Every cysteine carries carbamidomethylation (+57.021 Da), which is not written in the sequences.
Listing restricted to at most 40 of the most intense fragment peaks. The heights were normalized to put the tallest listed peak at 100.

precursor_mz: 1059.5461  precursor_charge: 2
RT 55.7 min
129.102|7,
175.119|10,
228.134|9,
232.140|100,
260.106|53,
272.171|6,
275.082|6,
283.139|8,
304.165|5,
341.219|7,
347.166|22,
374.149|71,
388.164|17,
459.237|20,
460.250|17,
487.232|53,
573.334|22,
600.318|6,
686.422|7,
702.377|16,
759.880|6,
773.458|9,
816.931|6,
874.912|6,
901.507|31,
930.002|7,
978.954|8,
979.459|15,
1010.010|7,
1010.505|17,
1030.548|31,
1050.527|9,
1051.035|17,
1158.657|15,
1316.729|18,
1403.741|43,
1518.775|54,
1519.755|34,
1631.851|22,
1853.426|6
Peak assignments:
| m/z | ion |
|---|---|
| 175.119 | y1 +R |
| 232.140 | y2 +G |
| 347.166 | y3 +D |
| 460.250 | y4 +L |
| 573.334 | y5 +L |
| 686.422 | y6 +I |
| 773.458 | y7 +S |
| 901.507 | y9 +GA |
| 1030.548 | y10 +E |
| 1158.657 | y11 +K |
| 1316.729 | y13 +GT |
| 1403.741 | y14 +S |
| 702.377 | y14++ |
| 1518.775 | y15 +D |
| 1631.851 | y16 +I |
| 930.002 | y18++ +NL |
| 1010.010 | y19++ +C |
| 260.106 | b2 +VC |
| 374.149 | b3 +N |
| 487.232 | b4 +L |
| 600.318 | b5 +I |
| 459.237 | a4 |
| 1050.527 | prec-H2O++ |
| 1051.035 | prec-NH3++ |
| 228.134 | int(NL) |
| 275.082 | int(CN) |
| 341.219 | int(NLI) |
| 388.164 | int(CNL) |
Ranking:
* VCNLIDSGTKEGASILLDGR | 0.99
Modifications: only the fixed ones; Molecular formula: C88H152N26O32S; Calculated monoisotopic mass: 2117.0787 Da; Explained intensity: 85%; Backbone bonds with an ion: 17 of 19; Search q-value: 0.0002; Organism: Homo sapiens; Neutral mass: 2117.078 Da

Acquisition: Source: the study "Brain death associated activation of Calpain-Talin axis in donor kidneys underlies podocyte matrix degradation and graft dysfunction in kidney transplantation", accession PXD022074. Material from Homo sapiens was analysed. Sample conditions: run type: fraction series; material: kidney cortex biopsy, pooled; fraction: gel slice 13. Proteolytic enzyme: trypsin. For these measurements the instrument was Q Exactive HF.